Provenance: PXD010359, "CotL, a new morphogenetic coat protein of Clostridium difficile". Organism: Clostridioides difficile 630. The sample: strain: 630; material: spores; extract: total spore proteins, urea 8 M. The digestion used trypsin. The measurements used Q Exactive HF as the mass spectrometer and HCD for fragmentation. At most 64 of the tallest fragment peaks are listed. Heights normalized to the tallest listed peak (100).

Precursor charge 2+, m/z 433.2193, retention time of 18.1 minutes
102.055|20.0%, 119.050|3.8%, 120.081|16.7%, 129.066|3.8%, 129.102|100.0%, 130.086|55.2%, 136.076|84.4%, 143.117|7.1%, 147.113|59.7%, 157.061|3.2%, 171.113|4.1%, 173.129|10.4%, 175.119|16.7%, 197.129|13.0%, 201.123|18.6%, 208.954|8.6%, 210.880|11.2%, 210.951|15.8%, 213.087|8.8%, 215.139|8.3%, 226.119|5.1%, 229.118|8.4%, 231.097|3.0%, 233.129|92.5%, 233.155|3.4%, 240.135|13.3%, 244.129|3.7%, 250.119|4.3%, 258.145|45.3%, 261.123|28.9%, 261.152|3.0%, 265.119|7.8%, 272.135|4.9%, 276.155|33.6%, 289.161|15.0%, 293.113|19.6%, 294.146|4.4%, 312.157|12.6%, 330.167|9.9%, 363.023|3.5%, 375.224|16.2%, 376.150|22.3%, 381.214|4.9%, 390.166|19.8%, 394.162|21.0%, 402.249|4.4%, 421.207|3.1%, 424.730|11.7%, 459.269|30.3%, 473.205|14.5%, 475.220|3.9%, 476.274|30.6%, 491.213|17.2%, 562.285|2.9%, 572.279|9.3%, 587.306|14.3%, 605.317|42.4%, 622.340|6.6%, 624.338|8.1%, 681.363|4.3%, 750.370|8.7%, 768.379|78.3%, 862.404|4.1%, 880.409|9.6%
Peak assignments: y1 +K = 147.113; y2 +E = 276.155; y3 +V = 375.224; y4 +T = 476.274; y5 +E = 605.317; y6 +Y = 768.379; b2 +PY = 261.123; b3 +E = 390.166; b4 +T = 491.213; y1-H2O = 129.102; y1-NH3 = 130.086; y2-H2O = 258.145; y5-H2O = 587.306; y6-H2O = 750.370; b4-H2O = 473.205; a2 = 233.129; internal TV-CO = 173.129; internal TV = 201.123; internal ET-H2O = 213.087; internal VE = 229.118; internal ET = 231.097; internal YE-CO = 265.119; internal YE = 293.113; internal ETV-H2O = 312.157; internal ETV = 330.167; internal YET-H2O = 376.150; internal YET = 394.162; imm E = 102.055; imm Y = 136.076
Best hit: PYETVEK - 99%
Calculated monoisotopic mass: 864.4229 Da
Share of listed intensity explained: 77%
Bonds covered: 6 of 6
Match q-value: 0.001
Protein: Butyryl-CoA dehydrogenase (bcd2, Q18AQ1)
Protein positions: 37-43
Protein's organism: Clostridioides difficile
Measured neutral mass: 864.424 Da
Residues the ladder does not order: none